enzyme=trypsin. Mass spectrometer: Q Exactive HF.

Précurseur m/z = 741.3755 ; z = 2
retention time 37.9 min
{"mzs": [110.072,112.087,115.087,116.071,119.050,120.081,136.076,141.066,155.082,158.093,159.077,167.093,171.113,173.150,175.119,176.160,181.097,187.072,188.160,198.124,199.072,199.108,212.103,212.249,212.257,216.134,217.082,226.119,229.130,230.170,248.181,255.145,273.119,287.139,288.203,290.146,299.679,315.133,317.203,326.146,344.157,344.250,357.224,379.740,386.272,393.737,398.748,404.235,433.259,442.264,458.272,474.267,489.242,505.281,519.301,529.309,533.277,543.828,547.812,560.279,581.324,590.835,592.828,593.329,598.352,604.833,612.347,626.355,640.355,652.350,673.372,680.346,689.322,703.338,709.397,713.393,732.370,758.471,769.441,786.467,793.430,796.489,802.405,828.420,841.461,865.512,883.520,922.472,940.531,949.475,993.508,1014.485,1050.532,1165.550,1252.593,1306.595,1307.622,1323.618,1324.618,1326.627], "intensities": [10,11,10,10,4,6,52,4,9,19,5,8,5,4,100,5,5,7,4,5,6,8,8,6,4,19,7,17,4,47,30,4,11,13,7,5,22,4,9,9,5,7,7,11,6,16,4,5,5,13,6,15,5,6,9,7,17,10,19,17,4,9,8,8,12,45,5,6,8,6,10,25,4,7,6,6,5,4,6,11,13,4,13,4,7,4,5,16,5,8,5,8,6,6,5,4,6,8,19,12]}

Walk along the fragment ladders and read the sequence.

For precursor m/z 741.3755 and charge 2+: neutral mass 1480.736 Da.

y series from the C-terminal end, starting value H2O + H+ (19.018):
y1 175.119: +156.101 = R
y2 290.146: +115.027 = D
y? 489.242: +199.096 = tentatively A + Q, order unknown
y? 560.279: +71.037 = A
y? 689.322: +129.043 = E
y? 802.405: +113.083 = L/I
y? 949.475: +147.070 = F
y? 1165.550: +216.075 = tentatively D + T, or E + S, order unknown
How far from the last y ion to MH+? 316.19 = S with the terminal +229.16

b ladder (N-terminus first), start = proton (1.007):
b1 317.203: +316.196 = S with the terminal +229.16
b2 404.235: +87.032 = S
b3 533.277: +129.042 = E
b4 680.346: +147.069 = F
b5 793.430: +113.084 = L/I
b6 922.472: +129.042 = E
b7 993.508: +71.036 = A
b8 1050.532: +57.024 = G
b? 1307.622: +257.090 = tentatively C(+57.02) + P, or E + Q, order unknown
Whole peptide (MH+, less water) minus the last b ion: 156.11 = R

Between the cleavages of b 1050.532 and y 290.146, by the precursor mass: 142.07 = tentatively A + A

Combined: [+229.1629]-SSEFLEAG<gap 142.07>DR. These steps give only the mass of each gap. L stands for leucine or isoleucine, which have the same mass.

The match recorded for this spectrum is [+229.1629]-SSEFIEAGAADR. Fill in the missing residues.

AA weighs 142.074, for the gap of 142.07.
Peptide mass: 1480.736 Da (calculated).

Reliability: 99%
Peak annotations: immonium R-NH3 at 112.087, immonium F at 120.081, y1-NH3 at 158.093, y1 at 175.119, tag ion at 230.170, y2-NH3 at 273.119, y2 at 290.146, b1 at 317.203, y3-NH3 at 344.157, b2 at 404.235, y5 at 489.242, a3 at 505.281, b3 at 533.277, y6 at 560.279, a4 at 652.350, b4 at 680.346, y7 at 689.322, prec-H2O^2+ at 732.370, b5 at 793.430, y8 at 802.405, b6 at 922.472, y9 at 949.475, b7 at 993.508, b8 at 1050.532, y11 at 1165.550, b11 at 1307.622